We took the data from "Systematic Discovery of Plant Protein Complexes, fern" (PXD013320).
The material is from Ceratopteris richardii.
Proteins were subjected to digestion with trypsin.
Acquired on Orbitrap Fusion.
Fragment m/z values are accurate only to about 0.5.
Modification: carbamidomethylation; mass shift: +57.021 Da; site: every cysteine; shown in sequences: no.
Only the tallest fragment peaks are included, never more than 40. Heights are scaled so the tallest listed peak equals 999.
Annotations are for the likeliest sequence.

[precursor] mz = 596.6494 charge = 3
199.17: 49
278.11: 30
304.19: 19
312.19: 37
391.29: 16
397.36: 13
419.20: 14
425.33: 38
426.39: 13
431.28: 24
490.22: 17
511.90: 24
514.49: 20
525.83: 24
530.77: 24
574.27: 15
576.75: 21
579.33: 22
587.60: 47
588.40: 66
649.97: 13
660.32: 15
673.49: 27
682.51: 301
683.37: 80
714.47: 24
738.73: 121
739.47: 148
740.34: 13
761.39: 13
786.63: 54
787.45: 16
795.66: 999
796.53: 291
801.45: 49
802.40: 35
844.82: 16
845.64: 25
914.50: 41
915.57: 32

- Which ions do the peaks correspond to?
  m/z 682.51: y11++
m/z 738.73: y12++ +I
m/z 795.66: y13++ +I
m/z 530.77: y13+++
m/z 199.17: b2 +VV
m/z 312.19: b3 +I
m/z 425.33: b4 +I
m/z 525.83: b9++
m/z 673.49: y11-H2O++
m/z 426.39: b4 isotope

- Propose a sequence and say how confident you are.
  VVIIPDHYIFTADER (99%)

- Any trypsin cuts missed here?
  It has none.

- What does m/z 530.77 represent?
  m/z 530.77 is due to y13+++, that is, the last 13 residues (IIPDHYIFTADER), charge 3+.